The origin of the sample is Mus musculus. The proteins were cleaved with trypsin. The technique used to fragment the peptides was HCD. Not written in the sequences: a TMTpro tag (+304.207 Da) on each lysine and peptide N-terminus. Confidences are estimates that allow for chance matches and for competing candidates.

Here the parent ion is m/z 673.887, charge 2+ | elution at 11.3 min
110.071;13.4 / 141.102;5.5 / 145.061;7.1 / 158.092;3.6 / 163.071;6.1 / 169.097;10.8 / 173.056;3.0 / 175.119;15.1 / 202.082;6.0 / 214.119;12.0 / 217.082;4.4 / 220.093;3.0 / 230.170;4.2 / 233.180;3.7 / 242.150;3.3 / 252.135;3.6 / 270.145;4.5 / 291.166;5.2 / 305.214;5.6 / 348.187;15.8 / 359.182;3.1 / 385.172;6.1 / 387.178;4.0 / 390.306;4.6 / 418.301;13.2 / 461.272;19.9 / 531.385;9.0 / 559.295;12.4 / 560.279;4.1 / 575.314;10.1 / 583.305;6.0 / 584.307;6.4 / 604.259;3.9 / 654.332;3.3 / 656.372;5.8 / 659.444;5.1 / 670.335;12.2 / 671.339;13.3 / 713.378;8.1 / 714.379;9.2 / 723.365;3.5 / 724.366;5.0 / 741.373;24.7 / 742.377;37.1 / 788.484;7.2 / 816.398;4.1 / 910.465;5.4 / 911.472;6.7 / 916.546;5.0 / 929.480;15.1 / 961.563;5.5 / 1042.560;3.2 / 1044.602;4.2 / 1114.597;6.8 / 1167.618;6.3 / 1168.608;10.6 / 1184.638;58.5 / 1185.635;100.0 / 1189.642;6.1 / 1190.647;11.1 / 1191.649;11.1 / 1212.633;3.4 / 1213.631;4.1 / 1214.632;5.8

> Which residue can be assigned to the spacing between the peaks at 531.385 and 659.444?
The spacing of 128.059 matches glutamine (Q), whose residue mass is 128.059.

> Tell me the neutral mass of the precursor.
M = (m/z − 1.00728) × 2 = 1345.759 Da.

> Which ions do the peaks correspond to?
175.12 y1 +R, 559.30 y4 +QQQ, 816.40 y6 +QE, 929.48 y7 +I, 418.30 b1 +I, 531.39 b2 +I, 659.44 b3 +Q, 788.48 b4 +E, 916.55 b5 +Q, 1044.60 b6 +Q, 158.09 y1-NH3, 670.34 y5-H2O, 911.47 y7-H2O, 390.31 a1, 305.21 tag ion

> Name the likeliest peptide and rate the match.
IIQEQQQR
ID confidence: confident, 99%